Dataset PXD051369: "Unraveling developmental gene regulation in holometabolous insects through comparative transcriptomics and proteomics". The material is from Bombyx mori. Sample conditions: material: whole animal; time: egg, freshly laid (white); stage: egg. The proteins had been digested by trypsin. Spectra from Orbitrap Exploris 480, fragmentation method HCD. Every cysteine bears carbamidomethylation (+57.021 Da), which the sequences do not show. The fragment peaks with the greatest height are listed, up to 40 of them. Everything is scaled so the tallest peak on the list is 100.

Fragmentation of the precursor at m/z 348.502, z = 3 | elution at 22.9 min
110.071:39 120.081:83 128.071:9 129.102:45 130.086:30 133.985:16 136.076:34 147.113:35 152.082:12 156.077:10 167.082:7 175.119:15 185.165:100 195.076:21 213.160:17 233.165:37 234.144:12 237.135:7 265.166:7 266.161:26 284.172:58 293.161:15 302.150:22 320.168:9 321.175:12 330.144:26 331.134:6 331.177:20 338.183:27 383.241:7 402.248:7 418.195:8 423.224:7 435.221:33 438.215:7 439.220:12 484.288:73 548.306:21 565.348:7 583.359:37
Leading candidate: EM(+15.99)LDHQVR
Match confidence: low, 40%
Alternative assignments: AEAM(+15.99)QNVHK, very low, 15%; anything else, low, 45%
Observed mass: 1042.484 Da
Fragment matches, assuming the first: 175.119 [y1+], 402.248 [y3+], 110.071 [H immonium]